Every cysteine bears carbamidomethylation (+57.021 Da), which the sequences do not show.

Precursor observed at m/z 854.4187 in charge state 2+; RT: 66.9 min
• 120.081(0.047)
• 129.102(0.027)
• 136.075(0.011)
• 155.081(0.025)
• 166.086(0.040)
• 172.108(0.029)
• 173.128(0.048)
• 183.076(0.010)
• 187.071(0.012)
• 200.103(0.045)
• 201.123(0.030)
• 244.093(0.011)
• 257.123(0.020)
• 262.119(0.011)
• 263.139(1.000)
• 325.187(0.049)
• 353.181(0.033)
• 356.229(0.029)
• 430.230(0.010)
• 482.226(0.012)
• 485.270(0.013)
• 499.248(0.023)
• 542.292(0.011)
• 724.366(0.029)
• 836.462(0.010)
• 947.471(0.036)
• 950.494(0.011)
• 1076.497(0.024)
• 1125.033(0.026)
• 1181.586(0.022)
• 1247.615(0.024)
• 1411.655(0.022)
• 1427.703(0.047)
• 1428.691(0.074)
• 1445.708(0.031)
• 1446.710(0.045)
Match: QAGLEK(gg)INFSGGEPF
Probability correct: 85%
Elemental formula: C76H114N20O25 | Theoretical neutral mass: 1706.8264 Da | Precursor mass error: -2.1 ppm | Share of listed intensity explained: 82% | Backbone bonds with an ion: 5 of 14 | From protein: S-adenosylmethionine-dependent nucleotide dehydratase RSAD2 (Rsad2, Q8CBB9) | Location: 115-129 | Organism: Mus musculus | Measured neutral mass: 1706.823 Da | Peptide ends: one end was not made by the enzyme | Residues the ladder does not order: Q1-A2, L4-E5, K6-E13
Interpreted peaks:
• 120.081(0.047) "imm. F"
• 129.102(0.027) "?"
• 136.075(0.011) "?"
• 155.081(0.025) "?"
• 166.086(0.040) "y1"
• 172.108(0.029) "a2"
• 173.128(0.048) "?"
• 183.076(0.010) "b2-NH3"
• 187.071(0.012) "int. GE"
• 200.103(0.045) "b2"
• 201.123(0.030) "?"
• 244.093(0.011) "int. GGE"
• 257.123(0.020) "b3"
• 262.119(0.011) "int. NF"
• 263.139(1.000) "y2"
• 325.187(0.049) "?"
• 353.181(0.033) "b4-NH3"
• 356.229(0.029) "int. K(gg)I"
• 430.230(0.010) "?"
• 482.226(0.012) "b5-NH3"
• 485.270(0.013) "int. LEK(gg)"
• 499.248(0.023) "b5"
• 542.292(0.011) "int. GLEK(gg)"
• 724.366(0.029) "b6-NH3"
• 836.462(0.010) "b7-H2O"
• 947.471(0.036) "?"
• 950.494(0.011) "b8-H2O"
• 1076.497(0.024) "?"
• 1125.033(0.026) "?"
• 1181.586(0.022) "?"
• 1247.615(0.024) "?"
• 1411.655(0.022) "?"
• 1427.703(0.047) "b13-H2O"
• 1428.691(0.074) "b13-NH3"
• 1445.708(0.031) "b13"
• 1446.710(0.045) "b13 isotope"

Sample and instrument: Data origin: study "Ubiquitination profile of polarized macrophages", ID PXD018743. The sample originates from Mus musculus. Conditions of this sample: material: macrophages; treatment: lipopolysaccharide; extract: K-ε-GG ubiquitin remnant peptide enrichment. Proteolytic enzyme: trypsin. Which instrument and fragmentation? Q Exactive and HCD.